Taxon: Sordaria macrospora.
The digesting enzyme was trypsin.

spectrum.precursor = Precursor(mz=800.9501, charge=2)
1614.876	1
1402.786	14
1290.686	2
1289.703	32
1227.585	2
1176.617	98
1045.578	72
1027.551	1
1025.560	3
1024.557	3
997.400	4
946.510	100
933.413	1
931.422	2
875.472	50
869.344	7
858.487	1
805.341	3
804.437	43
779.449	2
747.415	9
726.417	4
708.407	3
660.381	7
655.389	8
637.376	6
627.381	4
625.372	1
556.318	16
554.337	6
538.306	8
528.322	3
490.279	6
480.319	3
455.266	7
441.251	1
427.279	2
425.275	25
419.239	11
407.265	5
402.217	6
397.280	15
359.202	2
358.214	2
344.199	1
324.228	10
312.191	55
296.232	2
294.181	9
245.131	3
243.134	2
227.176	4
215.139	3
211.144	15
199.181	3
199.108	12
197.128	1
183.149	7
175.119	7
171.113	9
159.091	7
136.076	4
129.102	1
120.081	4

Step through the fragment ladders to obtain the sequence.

The precursor appears at m/z 800.9501 with charge 2+; its neutral mass is 1599.886 Da.

y-ion ladder, read starting at the C-terminus, from H2O plus a proton (19.018):
y1 175.119: +156.101 = R
y3 419.239: +244.120 = a gap that fits F + P, or L/I + M (order open)
y4 490.279: +71.040 = A
y6 660.381: +170.102 = a gap that fits A + V, or G + L/I (order open)
y7 747.415: +87.034 = S
y8 804.437: +57.022 = G
y9 875.472: +71.035 = A
y10 946.510: +71.038 = A
y11 1045.578: +99.068 = V
y12 1176.617: +131.039 = M
y13 1289.703: +113.086 = L/I
y14 1402.786: +113.083 = L/I
Going from the last y ion to the whole peptide (MH+): 198.11 = a gap that fits P + T (order open)

b series (read from the N-terminus; start 1.007, a proton):
b2 199.108: +198.101 = a gap that fits P + T (order open)
b3 312.191: +113.083 = L/I
b4 425.275: +113.084 = L/I
b5 556.318: +131.043 = M
b6 655.389: +99.071 = V
b7 726.417: +71.028 = A

From these steps alone: [gap 198.101]LLMVAAGS[gap 170.102]A[gap 244.120]R. L = Leu or Ile.

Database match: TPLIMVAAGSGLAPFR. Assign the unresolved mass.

Gap 198.101 -> TP (198.100)
Gap 170.102 -> GL (170.106)
Gap 244.120 -> PF (244.121)
Whole peptide: calculated 1599.881 Da, measured 1599.886.

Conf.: 0.99
What each peak is: 946.510 -> y(10), 1176.617 -> y(12), 1045.578 -> y(11), 312.191 -> b(3), 875.472 -> y(9), 804.437 -> y(8), 1289.703 -> y(13), 425.275 -> b(4), 556.318 -> b(5), 211.144 -> int PL, 397.280 -> a(4), 1402.786 -> y(14), 199.108 -> b(2), 419.239 -> y(3), 324.228 -> int PLI, 294.181 -> b(3)-H2O, 171.113 -> a(2), 747.415 -> y(7), 655.389 -> b(6), 538.306 -> b(5)-H2O, 183.149 -> int PL-CO, 175.119 -> y(1), 660.381 -> y(6), 455.266 -> int PLIM, 402.217 -> y(3)-NH3, 490.279 -> y(4), 554.337 -> int PLIMV, 637.376 -> b(6)-H2O, 407.265 -> b(4)-H2O, 227.176 -> int LI, 120.081 -> imm F, 726.417 -> b(7), 528.322 -> a(5), 708.407 -> b(7)-H2O, 199.181 -> int LI-CO, 245.131 -> int IM, 358.214 -> int LIM, 779.449 -> b(8)-H2O, 625.372 -> int PLIMVA, 344.199 -> int IMV